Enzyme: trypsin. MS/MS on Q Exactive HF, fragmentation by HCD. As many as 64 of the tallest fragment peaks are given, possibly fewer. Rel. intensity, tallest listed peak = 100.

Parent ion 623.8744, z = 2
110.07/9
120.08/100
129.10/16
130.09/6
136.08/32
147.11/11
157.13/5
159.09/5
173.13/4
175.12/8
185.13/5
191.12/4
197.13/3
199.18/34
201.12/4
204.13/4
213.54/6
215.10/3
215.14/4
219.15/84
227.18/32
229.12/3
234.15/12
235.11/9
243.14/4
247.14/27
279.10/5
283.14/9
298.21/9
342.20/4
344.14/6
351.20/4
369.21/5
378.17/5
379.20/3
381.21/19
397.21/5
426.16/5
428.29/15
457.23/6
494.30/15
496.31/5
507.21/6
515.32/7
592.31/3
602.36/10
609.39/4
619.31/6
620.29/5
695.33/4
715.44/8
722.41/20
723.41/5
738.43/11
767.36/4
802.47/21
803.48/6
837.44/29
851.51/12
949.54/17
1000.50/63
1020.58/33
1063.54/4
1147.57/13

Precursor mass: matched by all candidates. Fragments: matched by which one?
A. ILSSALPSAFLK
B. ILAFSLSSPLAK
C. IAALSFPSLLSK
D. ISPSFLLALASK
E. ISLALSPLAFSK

The peptide is ILAFSLSSPLAK (B). Count the b and y ions that match: 3 for A, 10 for B, 3 for C, 3 for D and 4 for E.

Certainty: high, 99%
Peaks accounted for: 147.11 (y1), 428.29 (y4), 515.32 (y5), 602.36 (y6), 715.44 (y7), 802.47 (y8), 949.54 (y9), 1020.58 (y10), 227.18 (b2), 298.21 (b3), 129.10 (y1-H2O), 130.09 (y1-NH3), 201.12 (y2-NH3), 199.18 (a2), 369.21 (int. SPLA), 120.08 (imm(F))